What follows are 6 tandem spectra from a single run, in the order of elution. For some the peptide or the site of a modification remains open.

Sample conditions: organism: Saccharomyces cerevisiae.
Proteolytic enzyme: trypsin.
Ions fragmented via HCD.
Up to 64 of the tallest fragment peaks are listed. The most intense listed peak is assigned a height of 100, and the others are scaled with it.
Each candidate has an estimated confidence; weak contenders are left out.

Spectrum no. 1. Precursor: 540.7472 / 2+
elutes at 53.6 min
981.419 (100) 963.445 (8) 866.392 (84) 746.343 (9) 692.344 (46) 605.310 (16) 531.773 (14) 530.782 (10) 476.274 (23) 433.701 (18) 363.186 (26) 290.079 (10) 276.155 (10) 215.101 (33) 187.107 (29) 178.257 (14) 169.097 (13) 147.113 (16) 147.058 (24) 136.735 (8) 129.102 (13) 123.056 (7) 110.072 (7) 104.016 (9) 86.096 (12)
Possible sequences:
1. VDC[+71.0371]SELSEK | 0.90
Annotation:
981.419 (100)(y8) 963.445 (8)(?) 866.392 (84)(y7) 746.343 (9)(?) 692.344 (46)(y6) 605.310 (16)(y5) 531.773 (14)(?) 530.782 (10)(?) 476.274 (23)(y4) 433.701 (18)(y7++) 363.186 (26)(y3) 290.079 (10)(int DC[+71.0371]) 276.155 (10)(y2) 215.101 (33)(b2) 187.107 (29)(a2) 178.257 (14)(?) 169.097 (13)(?) 147.113 (16)(y1) 147.058 (24)(?) 136.735 (8)(?) 129.102 (13)(y1-H2O) 123.056 (7)(?) 110.072 (7)(?) 104.016 (9)(?) 86.096 (12)(imm. L/I)

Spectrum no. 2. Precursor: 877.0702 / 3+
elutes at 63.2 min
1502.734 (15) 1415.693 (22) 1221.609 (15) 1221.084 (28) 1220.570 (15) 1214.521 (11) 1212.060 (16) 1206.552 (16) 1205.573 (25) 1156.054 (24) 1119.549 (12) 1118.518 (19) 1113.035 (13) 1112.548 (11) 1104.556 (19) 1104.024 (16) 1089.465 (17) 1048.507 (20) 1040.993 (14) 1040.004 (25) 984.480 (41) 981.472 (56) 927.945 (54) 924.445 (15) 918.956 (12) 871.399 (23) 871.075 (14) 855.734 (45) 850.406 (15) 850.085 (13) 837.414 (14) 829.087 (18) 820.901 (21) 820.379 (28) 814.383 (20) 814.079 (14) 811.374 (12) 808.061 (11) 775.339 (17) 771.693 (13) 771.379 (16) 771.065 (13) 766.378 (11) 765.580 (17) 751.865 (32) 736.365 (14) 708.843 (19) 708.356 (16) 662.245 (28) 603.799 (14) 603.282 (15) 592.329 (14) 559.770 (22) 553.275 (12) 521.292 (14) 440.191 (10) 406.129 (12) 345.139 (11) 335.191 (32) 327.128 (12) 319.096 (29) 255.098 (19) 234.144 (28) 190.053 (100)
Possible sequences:
1. [+42.0106]-M[+15.9949]ESQQLSQHSPISHGSAC[+71.0371]ASVTSK | 0.90
Annotation:
1502.734 (15)(y15) 1415.693 (22)(y14) 1221.609 (15)(?) 1221.084 (28)(?) 1220.570 (15)(y23++) 1214.521 (11)(b10) 1212.060 (16)(y23-NH3++) 1206.552 (16)(?) 1205.573 (25)(y12) 1156.054 (24)(y22++) 1119.549 (12)(?) 1118.518 (19)(y11) 1113.035 (13)(?) 1112.548 (11)(y21++) 1104.556 (19)(?) 1104.024 (16)(y21-NH3++) 1089.465 (17)(b20-H2O++) 1048.507 (20)(y20++) 1040.993 (14)(?) 1040.004 (25)(y20-NH3++) 984.480 (41)(y19++) 981.472 (56)(y10) 927.945 (54)(y18++) 924.445 (15)(y9) 918.956 (12)(?) 871.399 (23)(precursor-NH3+++) 871.075 (14)(precursor-H2O+++) 855.734 (45)(precursor-CH4SO+++) 850.406 (15)(?) 850.085 (13)(?) 837.414 (14)(y8) 829.087 (18)(?) 820.901 (21)(?) 820.379 (28)(y8-NH3) 814.383 (20)(?) 814.079 (14)(?) 811.374 (12)(?) 808.061 (11)(?) 775.339 (17)(b6) 771.693 (13)(?) 771.379 (16)(?) 771.065 (13)(?) 766.378 (11)(y7) 765.580 (17)(?) 751.865 (32)(y15++) 736.365 (14)(?) 708.843 (19)(?) 708.356 (16)(y14++) 662.245 (28)(b5) 603.799 (14)(?) 603.282 (15)(y12++) 592.329 (14)(y6) 559.770 (22)(y11++) 553.275 (12)(?) 521.292 (14)(y5) 440.191 (10)(int SQHS) 406.129 (12)(b3) 345.139 (11)(int ESQ) 335.191 (32)(y3) 327.128 (12)(int ESQ-H2O) 319.096 (29)(b2) 255.098 (19)(b2-CH4SO) 234.144 (28)(y2) 190.053 (100)(b1)

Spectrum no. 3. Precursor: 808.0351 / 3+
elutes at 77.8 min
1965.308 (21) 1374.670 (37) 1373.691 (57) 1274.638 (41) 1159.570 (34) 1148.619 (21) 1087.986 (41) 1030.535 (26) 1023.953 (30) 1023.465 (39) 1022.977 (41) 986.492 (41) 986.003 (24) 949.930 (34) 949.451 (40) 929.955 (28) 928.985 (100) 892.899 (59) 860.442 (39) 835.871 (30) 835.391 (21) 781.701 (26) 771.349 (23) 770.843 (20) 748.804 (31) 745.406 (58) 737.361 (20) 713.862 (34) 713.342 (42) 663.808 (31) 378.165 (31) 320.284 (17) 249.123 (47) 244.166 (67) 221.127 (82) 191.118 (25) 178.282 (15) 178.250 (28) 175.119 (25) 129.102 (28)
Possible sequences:
1. TFEFLDEDVPDDSSNRDHKR | 0.90
Calculated monoisotopic mass: 2421.0833 Da
Mass error: +0.1 ppm
Bonds covered: 8 of 19
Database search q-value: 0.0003
Annotation:
1965.308 (21)(?) 1374.670 (37)(?) 1373.691 (57)(?) 1274.638 (41)(?) 1159.570 (34)(?) 1148.619 (21)(?) 1087.986 (41)(?) 1030.535 (26)(?) 1023.953 (30)(?) 1023.465 (39)(?) 1022.977 (41)(y17++) 986.492 (41)(?) 986.003 (24)(?) 949.930 (34)(?) 949.451 (40)(y16++) 929.955 (28)(?) 928.985 (100)(?) 892.899 (59)(y15++) 860.442 (39)(?) 835.871 (30)(?) 835.391 (21)(y14++) 781.701 (26)(?) 771.349 (23)(?) 770.843 (20)(?) 748.804 (31)(?) 745.406 (58)(?) 737.361 (20)(?) 713.862 (34)(?) 713.342 (42)(y12++) 663.808 (31)(y11++) 378.165 (31)(b3) 320.284 (17)(?) 249.123 (47)(b2) 244.166 (67)(?) 221.127 (82)(a2) 191.118 (25)(?) 178.282 (15)(?) 178.250 (28)(?) 175.119 (25)(y1) 129.102 (28)(?)

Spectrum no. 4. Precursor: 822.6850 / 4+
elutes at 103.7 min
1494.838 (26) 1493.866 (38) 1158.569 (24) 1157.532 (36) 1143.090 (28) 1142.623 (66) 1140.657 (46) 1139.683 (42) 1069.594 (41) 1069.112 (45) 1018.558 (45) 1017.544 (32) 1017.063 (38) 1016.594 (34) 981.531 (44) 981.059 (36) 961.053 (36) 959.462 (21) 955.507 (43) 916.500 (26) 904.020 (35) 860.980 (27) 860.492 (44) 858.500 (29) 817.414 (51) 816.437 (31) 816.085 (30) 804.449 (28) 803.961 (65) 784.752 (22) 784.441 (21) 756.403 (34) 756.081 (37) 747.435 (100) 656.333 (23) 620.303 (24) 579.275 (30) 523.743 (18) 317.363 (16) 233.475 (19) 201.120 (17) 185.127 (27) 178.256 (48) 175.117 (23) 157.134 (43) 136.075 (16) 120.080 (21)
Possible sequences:
1. RPWTEFPDQVAIQLNDTHPTLAIVELQR | 0.60
Annotation:
1494.838 (26)(?) 1493.866 (38)(?) 1158.569 (24)(?) 1157.532 (36)(b9) 1143.090 (28)(?) 1142.623 (66)(?) 1140.657 (46)(?) 1139.683 (42)(y10) 1069.594 (41)(?) 1069.112 (45)(?) 1018.558 (45)(?) 1017.544 (32)(?) 1017.063 (38)(?) 1016.594 (34)(?) 981.531 (44)(?) 981.059 (36)(y17++) 961.053 (36)(?) 959.462 (21)(?) 955.507 (43)(?) 916.500 (26)(y24+++) 904.020 (35)(?) 860.980 (27)(?) 860.492 (44)(?) 858.500 (29)(?) 817.414 (51)(b6) 816.437 (31)(?) 816.085 (30)(?) 804.449 (28)(?) 803.961 (65)(?) 784.752 (22)(?) 784.441 (21)(?) 756.403 (34)(?) 756.081 (37)(?) 747.435 (100)(?) 656.333 (23)(?) 620.303 (24)(b10-NH3++) 579.275 (30)(b9++) 523.743 (18)(?) 317.363 (16)(?) 233.475 (19)(?) 201.120 (17)(?) 185.127 (27)(?) 178.256 (48)(?) 175.117 (23)(y1) 157.134 (43)(?) 136.075 (16)(?) 120.080 (21)(imm. F)

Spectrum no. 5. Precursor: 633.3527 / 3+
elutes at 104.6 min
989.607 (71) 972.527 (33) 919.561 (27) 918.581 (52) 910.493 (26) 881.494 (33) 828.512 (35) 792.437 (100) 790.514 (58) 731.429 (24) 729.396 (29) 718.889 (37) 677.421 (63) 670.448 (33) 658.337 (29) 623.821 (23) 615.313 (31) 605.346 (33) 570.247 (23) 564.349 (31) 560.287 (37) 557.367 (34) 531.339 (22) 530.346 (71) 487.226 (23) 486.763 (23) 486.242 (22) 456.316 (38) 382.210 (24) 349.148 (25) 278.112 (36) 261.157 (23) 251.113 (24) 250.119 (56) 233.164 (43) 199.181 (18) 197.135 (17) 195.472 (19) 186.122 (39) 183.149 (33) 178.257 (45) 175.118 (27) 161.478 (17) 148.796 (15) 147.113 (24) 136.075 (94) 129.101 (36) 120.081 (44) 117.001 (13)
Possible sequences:
1. RLFLFDYDGTLTPIVK | 0.99
Calculated monoisotopic mass: 1897.0349 Da
Mass error: +0.7 ppm
Bonds covered: 8 of 15
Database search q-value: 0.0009
Annotation:
989.607 (71)(?) 972.527 (33)(?) 919.561 (27)(?) 918.581 (52)(?) 910.493 (26)(?) 881.494 (33)(?) 828.512 (35)(y8) 792.437 (100)(b6) 790.514 (58)(?) 731.429 (24)(?) 729.396 (29)(?) 718.889 (37)(?) 677.421 (63)(b5) 670.448 (33)(y6) 658.337 (29)(?) 623.821 (23)(?) 615.313 (31)(?) 605.346 (33)(?) 570.247 (23)(?) 564.349 (31)(?) 560.287 (37)(?) 557.367 (34)(y5) 531.339 (22)(?) 530.346 (71)(b4) 487.226 (23)(?) 486.763 (23)(?) 486.242 (22)(?) 456.316 (38)(y4) 382.210 (24)(?) 349.148 (25)(?) 278.112 (36)(?) 261.157 (23)(?) 251.113 (24)(?) 250.119 (56)(?) 233.164 (43)(?) 199.181 (18)(?) 197.135 (17)(?) 195.472 (19)(?) 186.122 (39)(?) 183.149 (33)(?) 178.257 (45)(?) 175.118 (27)(?) 161.478 (17)(?) 148.796 (15)(?) 147.113 (24)(y1) 136.075 (94)(imm. Y) 129.101 (36)(y1-H2O) 120.081 (44)(imm. F) 117.001 (13)(?)

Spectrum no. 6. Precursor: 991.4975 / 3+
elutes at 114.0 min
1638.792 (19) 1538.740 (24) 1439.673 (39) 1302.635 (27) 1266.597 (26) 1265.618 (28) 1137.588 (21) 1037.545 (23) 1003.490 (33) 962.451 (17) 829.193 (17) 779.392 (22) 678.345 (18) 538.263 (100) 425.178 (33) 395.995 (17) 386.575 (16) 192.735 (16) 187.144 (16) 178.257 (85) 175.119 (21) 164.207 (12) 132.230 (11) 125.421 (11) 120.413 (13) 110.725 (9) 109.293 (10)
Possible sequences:
1. [-17.0265]-QAAGNLISQGIDALVVC[+71.0371]GGDGSLTGADLFR | 0.90
Annotation:
1638.792 (19)(?) 1538.740 (24)(y15) 1439.673 (39)(y14) 1302.635 (27)(?) 1266.597 (26)(?) 1265.618 (28)(y13) 1137.588 (21)(?) 1037.545 (23)(?) 1003.490 (33)(?) 962.451 (17)(?) 829.193 (17)(?) 779.392 (22)(y7) 678.345 (18)(y6) 538.263 (100)(b6) 425.178 (33)(b5) 395.995 (17)(?) 386.575 (16)(?) 192.735 (16)(?) 187.144 (16)(?) 178.257 (85)(?) 175.119 (21)(y1) 164.207 (12)(?) 132.230 (11)(?) 125.421 (11)(?) 120.413 (13)(?) 110.725 (9)(?) 109.293 (10)(?)